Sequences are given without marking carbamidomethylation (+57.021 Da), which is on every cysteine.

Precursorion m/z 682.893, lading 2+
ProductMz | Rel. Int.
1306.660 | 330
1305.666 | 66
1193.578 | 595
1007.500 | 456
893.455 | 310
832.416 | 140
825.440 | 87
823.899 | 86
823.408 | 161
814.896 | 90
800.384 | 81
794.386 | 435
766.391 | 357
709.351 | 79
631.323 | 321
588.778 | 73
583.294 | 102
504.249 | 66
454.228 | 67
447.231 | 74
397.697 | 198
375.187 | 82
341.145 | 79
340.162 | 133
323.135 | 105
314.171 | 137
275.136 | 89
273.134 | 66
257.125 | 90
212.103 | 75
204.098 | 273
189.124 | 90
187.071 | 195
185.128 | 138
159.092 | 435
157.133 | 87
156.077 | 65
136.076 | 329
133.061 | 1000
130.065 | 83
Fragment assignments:
156.077: y1+
825.440: y7+
185.128: b2+
314.171: b3+
766.391: b7-NH3+
157.133: a2+
Best hit: IAELLENVTLIH (confidence 45%)

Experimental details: In terms of species, the sample is from Homo sapiens. The digesting enzyme was trypsin. The peptides were measured on LTQ Orbitrap Elite. Where isotope peaks gave a fragment's charge, it was converted to its singly charged m/z.